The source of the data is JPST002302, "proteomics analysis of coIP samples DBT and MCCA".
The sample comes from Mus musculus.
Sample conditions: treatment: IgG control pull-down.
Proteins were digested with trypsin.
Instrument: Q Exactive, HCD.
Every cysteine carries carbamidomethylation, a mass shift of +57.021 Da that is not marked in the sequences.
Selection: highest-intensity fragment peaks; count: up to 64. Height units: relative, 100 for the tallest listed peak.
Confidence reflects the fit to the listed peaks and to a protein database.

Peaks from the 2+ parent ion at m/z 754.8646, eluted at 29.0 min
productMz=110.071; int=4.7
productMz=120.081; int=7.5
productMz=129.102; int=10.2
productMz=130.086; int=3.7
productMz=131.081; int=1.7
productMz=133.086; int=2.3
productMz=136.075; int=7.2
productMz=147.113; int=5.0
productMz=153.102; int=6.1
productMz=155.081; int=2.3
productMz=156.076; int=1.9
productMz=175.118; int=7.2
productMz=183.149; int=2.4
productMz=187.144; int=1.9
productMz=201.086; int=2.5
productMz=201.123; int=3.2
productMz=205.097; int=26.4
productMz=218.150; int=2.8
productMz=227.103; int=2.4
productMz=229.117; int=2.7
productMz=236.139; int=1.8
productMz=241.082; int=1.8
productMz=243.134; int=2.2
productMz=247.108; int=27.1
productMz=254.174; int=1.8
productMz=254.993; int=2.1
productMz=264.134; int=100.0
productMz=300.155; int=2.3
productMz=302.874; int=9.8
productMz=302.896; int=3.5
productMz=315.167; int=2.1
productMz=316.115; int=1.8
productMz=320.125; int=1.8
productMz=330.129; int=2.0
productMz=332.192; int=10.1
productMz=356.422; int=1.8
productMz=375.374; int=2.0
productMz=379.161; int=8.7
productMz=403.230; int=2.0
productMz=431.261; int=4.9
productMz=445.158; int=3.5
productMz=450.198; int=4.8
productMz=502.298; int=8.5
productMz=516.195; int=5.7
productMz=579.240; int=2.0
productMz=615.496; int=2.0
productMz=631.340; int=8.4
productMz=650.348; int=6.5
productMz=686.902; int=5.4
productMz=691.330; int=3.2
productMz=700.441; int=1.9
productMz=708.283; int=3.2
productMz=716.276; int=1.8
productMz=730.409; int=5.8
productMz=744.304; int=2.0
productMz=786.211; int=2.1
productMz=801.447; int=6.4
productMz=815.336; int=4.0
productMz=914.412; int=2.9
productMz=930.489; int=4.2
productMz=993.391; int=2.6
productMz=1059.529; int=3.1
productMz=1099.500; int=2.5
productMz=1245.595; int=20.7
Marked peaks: -
Call: no peptide assigned
Precursor neutral mass: 1507.715 Da